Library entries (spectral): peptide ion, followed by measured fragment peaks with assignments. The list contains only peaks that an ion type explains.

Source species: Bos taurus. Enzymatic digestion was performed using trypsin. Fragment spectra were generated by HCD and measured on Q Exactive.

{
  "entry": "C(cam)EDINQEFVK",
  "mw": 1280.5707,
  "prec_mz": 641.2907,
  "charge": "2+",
  "msms": [[992.4995, 51, "y8"], [877.4622, 21, "y7"], [764.3919, 39, "y6"], [632.2966, 15, "p-18^2"], [405.1069, 33, "b3"], [290.0814, 27, "b2"], [262.0862, 38, "a2"], [246.1816, 49, "y2"], [147.1124, 100, "y1"]]
}
Estimated confidence: very high

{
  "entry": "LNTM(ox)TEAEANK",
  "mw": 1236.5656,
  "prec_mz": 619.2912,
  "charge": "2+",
  "msms": [[1010.4565, 31, "y9"], [909.3898, 33, "y8"], [762.3615, 52, "y7"], [610.2746, 100, "p-18^2"], [553.7413, 21, "y10-18^2"], [532.2682, 27, "y5"], [505.7248, 32, "y9^2"], [496.7209, 33, "y9-18^2"], [332.1946, 29, "y3"], [228.1346, 46, "b2"], [211.1094, 18, "b2-17"], [147.1126, 25, "y1"]]
}
Estimated confidence: very high

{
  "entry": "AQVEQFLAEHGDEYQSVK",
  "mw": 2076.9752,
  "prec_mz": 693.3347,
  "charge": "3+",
  "msms": [[1262.5696, 19, "y11"], [1191.5359, 12, "y10"], [1062.4833, 21, "y9"], [995.4559, 10, "y17-17^2"], [940.4498, 78, "y16^2 M+1"], [939.9479, 62, "y16^2"], [930.9457, 19, "y16-18^2"], [925.4291, 19, "y8"], [890.4163, 41, "y15^2"], [881.9089, 19, "y15-17^2"], [881.4067, 16, "y15-18^2"], [825.8871, 12, "y14^2"], [817.3785, 18, "y14-17^2"], [816.8768, 8, "y14-18^2"], [761.8629, 26, "y13^2"], [753.3757, 8, "y6"], [688.3335, 13, "y12^2"], [631.7822, 15, "y11^2"], [531.7441, 11, "y9^2"], [357.1761, 10, "int QVE"], [333.2124, 10, "y3"], [299.1721, 13, "b3"], [200.1031, 100, "b2"], [183.0764, 46, "b2-17"], [147.1130, 46, "y1"]]
}
Estimated confidence: very high

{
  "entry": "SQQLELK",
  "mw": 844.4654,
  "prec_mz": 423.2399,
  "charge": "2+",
  "msms": [[741.4146, 55, "y6-17"], [630.3823, 100, "y5"], [613.3577, 81, "y5-17"], [612.3723, 43, "y5-18"], [502.3232, 46, "y4"], [484.2778, 8, "int QLEL"], [457.2437, 5, "b4"], [414.7256, 13, "p-17^2"], [389.2401, 22, "y3"], [371.2296, 25, "y3-18"], [371.1912, 19, "int QLE"], [370.7189, 17, "y6-18^2"], [353.1821, 21, "int QLE-18"], [344.1558, 16, "b3"], [327.1296, 8, "b3-17"], [260.1970, 79, "y2"], [243.1342, 19, "int LE"], [242.1867, 7, "y2-18"], [242.1495, 15, "int QL"], [225.1231, 18, "int LE-18"], [216.0980, 76, "b2"], [215.1386, 28, "int LE-28"], [214.1548, 6, "int QL-28"], [199.0716, 16, "b2-17"], [198.0878, 9, "b2-18"], [188.1033, 5, "a2"], [147.1129, 50, "y1"]]
}
Estimated confidence: very high

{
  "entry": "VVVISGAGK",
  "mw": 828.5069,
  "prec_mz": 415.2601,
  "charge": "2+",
  "msms": [[631.3769, 100, "y7"], [613.3654, 5, "y7-18"], [532.3102, 37, "y6"], [419.2244, 47, "y5"], [332.1919, 11, "y4"], [315.1680, 7, "y4-17"], [298.2112, 4, "b3"], [275.1713, 8, "y3"], [258.1438, 3, "y3-17"], [213.1588, 6, "int VI"], [204.1351, 13, "y2"], [201.1228, 20, "int IS"], [199.1442, 46, "b2"], [185.1654, 12, "int VI-28"], [173.1282, 9, "int IS-28"], [171.1490, 86, "a2"], [147.1127, 18, "y1"]]
}
Estimated confidence: very high

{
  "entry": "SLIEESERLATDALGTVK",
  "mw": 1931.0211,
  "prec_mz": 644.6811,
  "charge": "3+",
  "msms": [[866.4598, 94, "y16^2"], [809.9185, 92, "y15^2"], [804.4471, 11, "y8"], [800.9152, 15, "y15-18^2"], [745.3977, 39, "y14^2"], [736.3898, 8, "y14-18^2"], [703.4013, 7, "y7"], [680.8757, 20, "y13^2"], [664.3267, 7, "b12-17^2"], [588.3739, 12, "y6"], [404.2508, 6, "y4"], [314.2073, 6, "b3"], [246.1808, 6, "y2"], [201.1232, 100, "b2"], [183.1128, 13, "b2-18"], [173.1284, 91, "a2"], [147.1129, 9, "y1"]]
}
Estimated confidence: very high